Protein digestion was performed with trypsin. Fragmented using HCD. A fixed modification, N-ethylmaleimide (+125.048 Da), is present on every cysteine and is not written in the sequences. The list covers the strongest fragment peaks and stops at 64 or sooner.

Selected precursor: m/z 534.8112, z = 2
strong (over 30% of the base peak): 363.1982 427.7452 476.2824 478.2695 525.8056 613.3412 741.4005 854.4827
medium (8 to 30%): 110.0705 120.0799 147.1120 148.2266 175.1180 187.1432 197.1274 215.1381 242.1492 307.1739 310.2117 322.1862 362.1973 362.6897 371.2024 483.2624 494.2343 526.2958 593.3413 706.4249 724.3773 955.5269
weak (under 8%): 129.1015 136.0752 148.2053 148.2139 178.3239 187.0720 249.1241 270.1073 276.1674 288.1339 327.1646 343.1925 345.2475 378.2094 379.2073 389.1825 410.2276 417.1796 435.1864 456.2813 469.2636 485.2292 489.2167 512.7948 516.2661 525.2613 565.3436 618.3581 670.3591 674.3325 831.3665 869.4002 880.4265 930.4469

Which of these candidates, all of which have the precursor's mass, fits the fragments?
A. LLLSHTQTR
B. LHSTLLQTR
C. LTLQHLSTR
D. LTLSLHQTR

C, which is LTLQHLSTR. Per candidate, the matched b and y ions number 4 for A, 4 for B, 16 for C and 9 for D.

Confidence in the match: very high
Fragment assignments:
y(1): 175.1180
y(2): 276.1674
y(3): 363.1982
y(4): 476.2824
y(5): 613.3412
y(5)^2: 307.1739
y(6): 741.4005
y(6)^2: 371.2024
y(7): 854.4827
y(7)^2: 427.7452
y(8): 955.5269
y(8)^2: 478.2695
b(2): 215.1381
b(4): 456.2813
b(5): 593.3413
b(6): 706.4249
y(6)-NH3: 724.3773
y(6)-H2O^2: 362.1973
y(6)-NH3^2: 362.6897
y(8)-H2O^2: 469.2636
b(2)-H2O: 197.1274
b(3)-H2O: 310.2117
a(2): 187.1432
a(5): 565.3436
p-H2O^2: 525.8056
p-NH3^2: 526.2958
internal-LQ: 242.1492
internal-LQH: 379.2073
imm. H: 110.0705